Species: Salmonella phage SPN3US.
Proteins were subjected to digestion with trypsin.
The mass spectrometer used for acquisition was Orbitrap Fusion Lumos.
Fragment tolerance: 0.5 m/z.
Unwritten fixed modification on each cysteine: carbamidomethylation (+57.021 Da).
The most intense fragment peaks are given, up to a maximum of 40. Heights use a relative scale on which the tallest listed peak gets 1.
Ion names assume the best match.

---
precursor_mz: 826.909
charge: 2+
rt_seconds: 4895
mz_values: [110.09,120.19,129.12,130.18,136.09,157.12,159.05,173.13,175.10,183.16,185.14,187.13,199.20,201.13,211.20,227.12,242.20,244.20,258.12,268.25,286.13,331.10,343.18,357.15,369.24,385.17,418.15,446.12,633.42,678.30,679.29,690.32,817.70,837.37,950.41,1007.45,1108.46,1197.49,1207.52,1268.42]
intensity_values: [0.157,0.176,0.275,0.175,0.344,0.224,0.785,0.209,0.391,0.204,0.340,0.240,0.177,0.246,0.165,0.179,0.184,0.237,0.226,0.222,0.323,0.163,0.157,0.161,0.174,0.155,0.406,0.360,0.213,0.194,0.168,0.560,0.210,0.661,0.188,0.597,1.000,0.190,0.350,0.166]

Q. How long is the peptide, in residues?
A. It has 16 residues.

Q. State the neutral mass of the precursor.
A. Subtract 1.00728 from the m/z and multiply the result by 2: 1651.803 Da.

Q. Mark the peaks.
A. 175.10 is y1+ +R | 633.42 is y6+ | 690.32 is y7+ +G | 837.37 is y8+ +F | 950.41 is y9+ +L | 1007.45 is y10+ +G | 1108.46 is y11+ +T | 1207.52 is y12+ +V | 446.12 is b4+ | 157.12 is y1-H2O+ | 286.13 is y2-NH3+ | 357.15 is y3-NH3+ | 185.14 is b2-H2O+ | 418.15 is a4+ | 817.70 is prec-H2O++ | 120.19 is Imm-F | 159.05 is Imm-W

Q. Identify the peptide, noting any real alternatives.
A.
1. DSGWVTGLFGGTTAQR (confidence 99%)

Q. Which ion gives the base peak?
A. The signal at m/z 1108.46 is annotated y11+: the last 11 residues (TGLFGGTTAQR), charge 1+.